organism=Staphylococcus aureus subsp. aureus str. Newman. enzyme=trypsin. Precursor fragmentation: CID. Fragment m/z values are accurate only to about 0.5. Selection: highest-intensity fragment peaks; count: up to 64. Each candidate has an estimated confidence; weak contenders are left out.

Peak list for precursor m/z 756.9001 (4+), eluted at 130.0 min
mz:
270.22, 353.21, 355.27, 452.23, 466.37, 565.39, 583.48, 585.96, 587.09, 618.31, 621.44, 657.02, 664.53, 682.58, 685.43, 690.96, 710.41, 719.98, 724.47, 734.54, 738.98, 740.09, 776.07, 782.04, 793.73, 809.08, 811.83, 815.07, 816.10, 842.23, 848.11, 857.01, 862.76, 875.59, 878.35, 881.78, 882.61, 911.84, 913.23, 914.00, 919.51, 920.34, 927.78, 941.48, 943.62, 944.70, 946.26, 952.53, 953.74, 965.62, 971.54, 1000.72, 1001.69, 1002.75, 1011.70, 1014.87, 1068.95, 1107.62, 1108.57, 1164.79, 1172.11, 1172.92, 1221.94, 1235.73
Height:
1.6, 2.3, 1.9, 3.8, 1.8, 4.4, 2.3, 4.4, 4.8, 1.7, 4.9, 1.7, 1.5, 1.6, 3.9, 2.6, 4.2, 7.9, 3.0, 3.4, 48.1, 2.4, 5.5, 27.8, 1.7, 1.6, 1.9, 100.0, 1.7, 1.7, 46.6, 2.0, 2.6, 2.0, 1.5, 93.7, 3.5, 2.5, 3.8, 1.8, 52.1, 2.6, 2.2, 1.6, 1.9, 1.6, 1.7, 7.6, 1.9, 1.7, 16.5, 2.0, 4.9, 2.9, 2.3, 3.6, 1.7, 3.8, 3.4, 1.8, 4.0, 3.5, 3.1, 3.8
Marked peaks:
621.44  y(6)
734.54  y(7) +I
738.98  y(21)^3
782.04  y(22)^3 +E
1221.94  y(23)^2 +V
815.07  y(23)^3
848.11  y(24)^3 +V
881.78  y(25)^3 +T
919.51  y(26)^3 +L
971.54  y(28)^3 +GV
583.48  b(6)
Sequence: IGVLTVVEGSTDEEAAR(+10)DVAMHIAAINPK(+8) - very high
Modifications: a heavy SILAC label on R17 and a heavy SILAC label on K29
Monoisotopic mass: 3023.5717 Da
Error: -0.1 ppm
Protein match: Elongation factor Ts (tsf, A6QGF7)
Taxon: Staphylococcus aureus